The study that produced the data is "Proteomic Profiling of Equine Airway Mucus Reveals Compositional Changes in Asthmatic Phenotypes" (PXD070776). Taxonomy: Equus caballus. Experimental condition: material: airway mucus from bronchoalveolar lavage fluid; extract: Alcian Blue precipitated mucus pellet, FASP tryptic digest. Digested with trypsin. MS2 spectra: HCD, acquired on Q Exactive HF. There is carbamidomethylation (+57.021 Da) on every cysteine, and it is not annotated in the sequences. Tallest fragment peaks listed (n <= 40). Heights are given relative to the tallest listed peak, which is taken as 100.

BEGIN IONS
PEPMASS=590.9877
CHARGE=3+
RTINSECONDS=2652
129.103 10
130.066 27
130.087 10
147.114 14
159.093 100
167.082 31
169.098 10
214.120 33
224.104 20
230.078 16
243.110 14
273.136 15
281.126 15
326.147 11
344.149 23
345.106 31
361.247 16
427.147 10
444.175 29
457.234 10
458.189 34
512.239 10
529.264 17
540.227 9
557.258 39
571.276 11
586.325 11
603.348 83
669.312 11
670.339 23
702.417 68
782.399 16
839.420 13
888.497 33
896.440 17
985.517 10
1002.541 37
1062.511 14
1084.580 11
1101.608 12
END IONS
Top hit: VNDDIIVNWVNQTLK, probability 0.99
Modifications: none; Formula: C79H127N21O25; Monoisotopic mass: 1769.9312 Da; Mass error: +5.7 ppm; Intensity explained: 76%; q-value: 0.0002; Stretches of unproven order: V1-N2, N11-Q12, T13-L14
Annotation:
| m/z | ion |
|---|---|
| 159.093 | immonium W |
| 603.348 | y(5) |
| 702.417 | y(6) |
| 557.258 | b(5) |
| 1002.541 | y(8) |
| 458.189 | NDDI internal |
| 888.497 | y(7) |
| 214.120 | b(2) |
| 345.106 | NDD internal |
| 444.175 | b(4) |
| 670.339 | b(6) |
| 344.149 | DDI internal |
| 529.264 | a(5) |
| 361.247 | y(3) |
| 230.078 | ND internal |
| 243.110 | NQ internal |
| 147.114 | y(1) |
| 1101.608 | y(9) |
| 586.325 | y(5)-NH3 |
| 1084.580 | y(9)-NH3 |
| 985.517 | y(8)-NH3 |
| 457.234 | DDII internal |
| 427.147 | b(4)-NH3 |
| 130.087 | y(1)-NH3 |
| 129.103 | y(1)-H2O |
| 540.227 | b(5)-NH3 |